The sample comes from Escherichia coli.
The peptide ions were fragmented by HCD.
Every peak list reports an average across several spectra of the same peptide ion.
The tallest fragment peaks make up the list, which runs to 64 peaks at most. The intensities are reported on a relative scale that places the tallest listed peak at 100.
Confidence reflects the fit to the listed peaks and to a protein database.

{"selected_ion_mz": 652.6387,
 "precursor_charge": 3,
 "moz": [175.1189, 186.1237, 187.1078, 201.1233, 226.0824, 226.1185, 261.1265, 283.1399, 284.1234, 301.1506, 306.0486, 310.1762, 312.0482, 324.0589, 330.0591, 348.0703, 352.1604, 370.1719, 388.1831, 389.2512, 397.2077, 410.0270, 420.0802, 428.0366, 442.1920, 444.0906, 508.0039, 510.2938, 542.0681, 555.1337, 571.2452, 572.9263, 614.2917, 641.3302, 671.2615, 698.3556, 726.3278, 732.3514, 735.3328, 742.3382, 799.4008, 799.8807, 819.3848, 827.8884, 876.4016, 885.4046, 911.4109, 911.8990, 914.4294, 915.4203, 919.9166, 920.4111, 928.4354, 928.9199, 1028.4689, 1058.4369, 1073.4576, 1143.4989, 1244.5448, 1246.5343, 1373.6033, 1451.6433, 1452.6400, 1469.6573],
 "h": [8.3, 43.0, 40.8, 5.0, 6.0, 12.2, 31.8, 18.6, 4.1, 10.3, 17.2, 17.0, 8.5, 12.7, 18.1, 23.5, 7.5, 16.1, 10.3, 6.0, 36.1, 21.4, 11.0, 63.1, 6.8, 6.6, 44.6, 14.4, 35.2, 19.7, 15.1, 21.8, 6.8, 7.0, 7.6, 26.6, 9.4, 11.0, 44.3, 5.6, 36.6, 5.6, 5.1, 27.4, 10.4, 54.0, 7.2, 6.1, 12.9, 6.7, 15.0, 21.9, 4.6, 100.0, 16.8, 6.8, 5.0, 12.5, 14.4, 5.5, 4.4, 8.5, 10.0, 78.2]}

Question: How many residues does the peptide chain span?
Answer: The peptide is 18 residues long.

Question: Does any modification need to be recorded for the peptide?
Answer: None to report.

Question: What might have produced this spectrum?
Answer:
* VSDGKPQTDNDTGMISYK	very strong

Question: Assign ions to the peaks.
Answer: int GK 186.1237, b2 187.1078, int IS 201.1233, int PQ 226.1185, b3-H2O 284.1234, int DGK 301.1506, y2 310.1762, int SDGK 388.1831, y3 397.2077, int PQTD 442.1920, y4 510.2938, y5 641.3302, int PQTDND 671.2615, y6 698.3556, y13-H2O^2+ 726.3278, y13^2+ 735.3328, y7 799.4008, y15-NH3^2+ 819.3848, y15^2+ 827.8884, y16-H2O^2+ 876.4016, y16^2+ 885.4046, b9-NH3 911.4109, y8 914.4294, y8 13C 915.4203, y17-H2O^2+ 919.9166, y17-NH3^2+ 920.4111, b9 928.4354, y17^2+ 928.9199, y9 1028.4689, y10 1143.4989, y11 1244.5448, y13-H2O 1451.6433, y13-NH3 1452.6400, y13 1469.6573